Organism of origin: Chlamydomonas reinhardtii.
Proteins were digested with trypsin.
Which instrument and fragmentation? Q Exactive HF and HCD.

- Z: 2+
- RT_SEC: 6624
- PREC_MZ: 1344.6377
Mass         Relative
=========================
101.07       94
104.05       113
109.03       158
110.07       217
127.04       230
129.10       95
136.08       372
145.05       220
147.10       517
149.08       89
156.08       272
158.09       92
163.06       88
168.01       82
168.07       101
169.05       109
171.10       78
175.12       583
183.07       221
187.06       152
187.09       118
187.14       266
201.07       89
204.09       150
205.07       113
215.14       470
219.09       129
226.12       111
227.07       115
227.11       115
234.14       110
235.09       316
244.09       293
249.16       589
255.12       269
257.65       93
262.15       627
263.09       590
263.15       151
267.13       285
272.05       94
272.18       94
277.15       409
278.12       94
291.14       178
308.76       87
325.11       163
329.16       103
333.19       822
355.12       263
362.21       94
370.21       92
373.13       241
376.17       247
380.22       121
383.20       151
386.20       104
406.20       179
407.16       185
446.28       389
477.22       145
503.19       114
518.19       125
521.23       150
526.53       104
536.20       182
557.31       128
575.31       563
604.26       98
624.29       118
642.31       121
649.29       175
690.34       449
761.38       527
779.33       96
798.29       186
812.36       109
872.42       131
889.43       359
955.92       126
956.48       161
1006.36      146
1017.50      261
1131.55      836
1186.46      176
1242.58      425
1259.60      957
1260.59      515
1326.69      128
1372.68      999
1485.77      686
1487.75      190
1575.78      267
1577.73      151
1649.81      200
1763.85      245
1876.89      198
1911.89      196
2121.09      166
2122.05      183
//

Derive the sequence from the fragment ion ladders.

Precursor: m/z 1344.6377; charge: 2+; neutral mass: 2687.261 Da.

The y-ion series, read from the C-terminus, with a start of 19.018 (water plus a proton):
y1 175.12: +156.10 = R
y2 262.15: +87.03 = S
y3 333.19: +71.04 = A
y4 446.28: +113.09 = L/I
y5 575.31: +129.03 = E
y6 690.34: +115.03 = D
y7 761.38: +71.04 = A
y8 889.43: +128.05 = Q
y9 1017.50: +128.07 = Q
y10 1131.55: +114.05 = N
y11 1259.60: +128.05 = Q
y12 1372.68: +113.08 = L/I
y13 1485.77: +113.09 = L/I
What is left from the last y ion to MH+: 1202.50 = a gap, not read here

Stepping through the b ions from the N-terminus, beginning from a proton (1.007):
b2 277.15: +276.14 = a gap that could be L/I + Y
b3 406.20: +129.05 = E
b4 521.23: +115.03 = D
b5 649.29: +128.06 = Q
b6 812.36: +163.07 = Y

Across the two ladders, b 812.36 to the complement of y 1485.77: 391.15 = a gap, not read here

From these steps alone: [276.14 Da]EDQY[391.15 Da]LLQNQQADELASR. L stands for leucine or isoleucine, which have the same mass.

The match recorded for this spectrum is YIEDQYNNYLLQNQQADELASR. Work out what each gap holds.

- YI: calculated 276.147, observed 276.14
- NNY: calculated 391.149, observed 391.15
Its calculated mass is 2687.246 Da, and the precursor gives 2687.261.

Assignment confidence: 99%
Matched peaks: 101.07 [Q immonium]; 136.08 [Y immonium]; 158.09 [y(1)-NH3+]; 175.12 [y(1)+]; 244.09 [internal DQ]; 249.16 [a(2)+]; 262.15 [y(2)+]; 277.15 [b(2)+]; 278.12 [internal YN]; 333.19 [y(3)+]; 355.12 [internal EDQ-H2O]; 373.13 [internal EDQ]; 406.20 [b(3)+]; 407.16 [internal DQY]; 446.28 [y(4)+]; 521.23 [b(4)+]; 536.20 [internal EDQY]; 557.31 [y(5)-H2O+]; 575.31 [y(5)+]; 649.29 [b(5)+]; 690.34 [y(6)+]; 761.38 [y(7)+]; 812.36 [b(6)+]; 872.42 [y(8)-NH3+]; 889.43 [y(8)+]; 1017.50 [y(9)+]; 1131.55 [y(10)+]; 1186.46 [b(9)-NH3+]; 1242.58 [y(11)-NH3+]; 1259.60 [y(11)+]; 1372.68 [y(12)+]; 1485.77 [y(13)+]; 1876.89 [y(16)+]